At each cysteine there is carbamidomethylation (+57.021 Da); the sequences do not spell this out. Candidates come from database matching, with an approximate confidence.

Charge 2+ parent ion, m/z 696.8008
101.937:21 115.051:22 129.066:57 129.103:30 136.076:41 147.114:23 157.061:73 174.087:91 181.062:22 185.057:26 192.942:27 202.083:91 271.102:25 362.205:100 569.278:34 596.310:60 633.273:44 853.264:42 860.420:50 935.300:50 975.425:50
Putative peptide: NSSEDYTSFSQK [99%]
Modifications: none; Matched intensity: 55%; Neutral mass: 1391.587 Da; Stretches of unproven order: N1-S2, S3-D5, Y6-T7, S8-F9, S10-Q11
Fragment annotation:
129.103	y1-H2O
136.076	Y immonium
147.114	y1
174.087	a2
185.057	b2-NH3
202.083	b2
271.102	b3-H2O
362.205	y3
596.310	y5
860.420	y7

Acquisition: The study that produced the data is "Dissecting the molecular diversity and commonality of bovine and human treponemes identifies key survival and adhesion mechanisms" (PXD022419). The sample: organism: Treponema pedis; material: cell pellet. The protease here was trypsin. Recorded on Q Exactive.